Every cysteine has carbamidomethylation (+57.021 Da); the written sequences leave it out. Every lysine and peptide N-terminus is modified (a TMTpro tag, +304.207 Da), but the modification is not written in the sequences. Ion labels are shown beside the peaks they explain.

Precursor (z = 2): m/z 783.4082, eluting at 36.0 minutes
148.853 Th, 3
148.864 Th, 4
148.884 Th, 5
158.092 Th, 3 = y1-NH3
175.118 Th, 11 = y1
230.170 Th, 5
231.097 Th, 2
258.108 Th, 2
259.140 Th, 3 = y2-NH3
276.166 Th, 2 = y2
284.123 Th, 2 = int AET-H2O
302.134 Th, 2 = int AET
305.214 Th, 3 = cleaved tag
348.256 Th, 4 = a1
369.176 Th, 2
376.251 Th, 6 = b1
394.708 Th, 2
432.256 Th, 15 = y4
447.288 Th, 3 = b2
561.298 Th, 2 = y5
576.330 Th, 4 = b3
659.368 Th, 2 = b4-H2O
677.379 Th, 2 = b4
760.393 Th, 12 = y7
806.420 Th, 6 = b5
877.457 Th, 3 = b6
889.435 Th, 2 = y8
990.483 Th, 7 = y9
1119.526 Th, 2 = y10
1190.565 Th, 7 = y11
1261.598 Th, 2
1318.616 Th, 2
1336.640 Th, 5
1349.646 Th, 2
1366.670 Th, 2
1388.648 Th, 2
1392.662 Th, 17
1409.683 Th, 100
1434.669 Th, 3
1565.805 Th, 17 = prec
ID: AAETEAQEGVTR (secure)
Modified residues: only the fixed ones; Molecular formula: C58[13C]7H109N17[15N]2O25; Mass error: +0.1 ppm; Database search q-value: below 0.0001; Protein: Biorientation of chromosomes in cell division protein 1-like 1 (Bod1l, E9Q6J5); Residues: 917-928; Taxon: Mus musculus; Measured neutral mass: 1564.802 Da; Order not fixed by the main ion series: G9-V10

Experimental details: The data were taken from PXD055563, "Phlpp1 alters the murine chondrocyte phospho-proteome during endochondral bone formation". In terms of species, the sample is from Mus musculus. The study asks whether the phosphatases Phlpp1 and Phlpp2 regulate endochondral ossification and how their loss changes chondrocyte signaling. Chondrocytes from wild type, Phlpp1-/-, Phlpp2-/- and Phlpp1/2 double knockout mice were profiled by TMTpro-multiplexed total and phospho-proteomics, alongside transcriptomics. Experimental condition: material: chondrocytes; extract: total protein (unenriched); fraction: 06. The digestion used trypsin. Measurements were performed with Orbitrap Fusion Lumos as the instrument.